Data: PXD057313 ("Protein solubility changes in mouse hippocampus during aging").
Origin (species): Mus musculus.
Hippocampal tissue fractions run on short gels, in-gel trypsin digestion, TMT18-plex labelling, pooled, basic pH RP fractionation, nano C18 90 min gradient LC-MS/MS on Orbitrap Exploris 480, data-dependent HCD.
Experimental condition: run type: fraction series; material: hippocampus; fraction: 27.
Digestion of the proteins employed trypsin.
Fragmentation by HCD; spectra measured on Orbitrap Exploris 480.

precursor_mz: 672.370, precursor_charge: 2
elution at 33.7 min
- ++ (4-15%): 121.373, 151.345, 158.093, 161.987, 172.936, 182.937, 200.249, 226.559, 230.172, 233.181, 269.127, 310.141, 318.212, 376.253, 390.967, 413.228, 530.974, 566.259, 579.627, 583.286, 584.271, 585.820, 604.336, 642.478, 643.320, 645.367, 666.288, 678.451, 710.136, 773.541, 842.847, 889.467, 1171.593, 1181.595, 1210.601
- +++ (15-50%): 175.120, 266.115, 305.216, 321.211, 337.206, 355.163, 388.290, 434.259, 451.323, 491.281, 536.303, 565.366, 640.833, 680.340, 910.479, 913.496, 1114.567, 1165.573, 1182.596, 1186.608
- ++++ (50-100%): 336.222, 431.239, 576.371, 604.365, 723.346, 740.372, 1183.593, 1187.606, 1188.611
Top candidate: (tmtpro)-EGIPPDQQR (very high, 99%)
Theoretical neutral mass: 1342.7166 Da; Explained intensity: 39%; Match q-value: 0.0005; Neutral mass: 1342.725 Da; Stretches of unproven order: P5-D6
Marked peaks: 158.093: y(1)-NH3; 175.120: y(1); 305.216: whole tag; 310.141: int. PPD; 413.228: y(3)-H2O; 431.239: y(3); 434.259: b(1); 491.281: b(2); 566.259: int. PPDQQ; 576.371: a(3); 604.365: b(3); 643.320: y(5); 723.346: y(6)-NH3; 740.372: y(6); 910.479: y(8); 913.496: b(6)